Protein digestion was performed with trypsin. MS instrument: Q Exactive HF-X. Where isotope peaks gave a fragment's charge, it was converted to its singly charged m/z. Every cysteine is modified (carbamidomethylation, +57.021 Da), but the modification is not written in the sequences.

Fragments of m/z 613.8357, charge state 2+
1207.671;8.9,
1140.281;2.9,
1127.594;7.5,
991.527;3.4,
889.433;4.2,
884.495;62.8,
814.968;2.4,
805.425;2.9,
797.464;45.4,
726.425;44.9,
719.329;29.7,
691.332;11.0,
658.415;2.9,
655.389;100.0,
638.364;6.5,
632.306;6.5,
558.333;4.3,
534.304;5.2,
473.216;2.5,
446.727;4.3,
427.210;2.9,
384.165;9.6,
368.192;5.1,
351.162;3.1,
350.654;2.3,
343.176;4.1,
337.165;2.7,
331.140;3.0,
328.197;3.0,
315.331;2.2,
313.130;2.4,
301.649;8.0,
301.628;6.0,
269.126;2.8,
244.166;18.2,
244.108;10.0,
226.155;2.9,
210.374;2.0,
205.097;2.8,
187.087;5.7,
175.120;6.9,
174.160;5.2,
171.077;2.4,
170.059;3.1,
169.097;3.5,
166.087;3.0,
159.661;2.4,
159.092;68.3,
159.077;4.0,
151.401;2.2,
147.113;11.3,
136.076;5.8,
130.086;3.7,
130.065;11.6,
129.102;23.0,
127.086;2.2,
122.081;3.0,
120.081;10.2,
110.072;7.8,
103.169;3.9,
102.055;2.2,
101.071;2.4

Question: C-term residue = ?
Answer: R, that is, arginine.

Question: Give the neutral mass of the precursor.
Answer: Using (m/z − 1.00728) × 2, the mass is 1225.657 Da.

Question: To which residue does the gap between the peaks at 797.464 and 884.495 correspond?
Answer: Peak-to-peak difference 87.031; matches serine (S), residue mass 87.032.

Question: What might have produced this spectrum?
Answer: VGWSAAPGNVLR (0.99)

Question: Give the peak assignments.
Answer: 175.120 y1 | 558.333 y5 | 655.389 y6 | 328.197 y6^2 | 726.425 y7 | 797.464 y8 | 884.495 y9 | 1127.594 y11 | 343.176 b3 | 638.364 y6-NH3 | 129.102 a2 | 159.077 internal SA | 169.097 internal AP | 244.108 internal GW | 269.126 internal PGN | 313.130 internal GWS-H2O | 331.140 internal GWS | 368.192 internal PGNV | 159.092 Imm-W